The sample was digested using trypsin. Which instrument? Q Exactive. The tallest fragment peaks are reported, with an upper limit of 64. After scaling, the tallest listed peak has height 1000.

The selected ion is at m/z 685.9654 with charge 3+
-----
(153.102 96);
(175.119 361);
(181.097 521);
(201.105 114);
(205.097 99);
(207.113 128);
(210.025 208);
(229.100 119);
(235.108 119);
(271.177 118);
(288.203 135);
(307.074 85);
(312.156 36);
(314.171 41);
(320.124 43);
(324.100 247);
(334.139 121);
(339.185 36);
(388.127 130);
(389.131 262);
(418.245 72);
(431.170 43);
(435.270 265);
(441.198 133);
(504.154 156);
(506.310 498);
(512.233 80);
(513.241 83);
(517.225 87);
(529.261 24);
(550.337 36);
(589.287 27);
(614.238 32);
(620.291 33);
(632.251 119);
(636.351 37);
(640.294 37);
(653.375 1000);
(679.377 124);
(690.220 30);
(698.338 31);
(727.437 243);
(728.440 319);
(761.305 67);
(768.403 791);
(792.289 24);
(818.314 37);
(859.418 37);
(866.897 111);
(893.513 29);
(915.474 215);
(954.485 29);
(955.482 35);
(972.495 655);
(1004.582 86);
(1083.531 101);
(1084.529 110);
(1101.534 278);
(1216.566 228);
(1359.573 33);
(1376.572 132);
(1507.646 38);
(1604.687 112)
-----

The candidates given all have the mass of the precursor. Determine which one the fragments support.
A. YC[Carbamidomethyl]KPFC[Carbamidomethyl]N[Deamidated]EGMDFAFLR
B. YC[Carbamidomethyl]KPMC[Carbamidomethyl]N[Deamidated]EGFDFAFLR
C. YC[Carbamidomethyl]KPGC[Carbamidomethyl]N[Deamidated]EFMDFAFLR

B - YC[Carbamidomethyl]KPMC[Carbamidomethyl]N[Deamidated]EGFDFAFLR.

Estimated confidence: confident, 99%
Annotated peaks: 175.119 y1+; 201.105 int. PM-CO; 205.097 int. GF; 229.100 int. PM; 271.177 y2-NH3+; 288.203 y2+; 320.124 int. GFD; 324.100 b2+; 334.139 int. EGF; 389.131 int. PMC[Carbamidomethyl]; 418.245 y3-NH3+; 435.270 y3+; 506.310 y4+; 517.225 int. C[Carbamidomethyl]KPM; 636.351 y5-NH3+; 653.375 y5+; 690.220 int. PMC[Carbamidomethyl]N[Deamidated]EG; 768.403 y6+; 866.897 y14++; 915.474 y7+; 954.485 y8-H2O+; 955.482 y8-H2O+ iso1; 972.495 y8+; 1083.531 y9-H2O+; 1084.529 y9-H2O+ iso1; 1101.534 y9+; 1216.566 y10+; 1359.573 y11-NH3+; 1507.646 y12+; 1604.687 y13+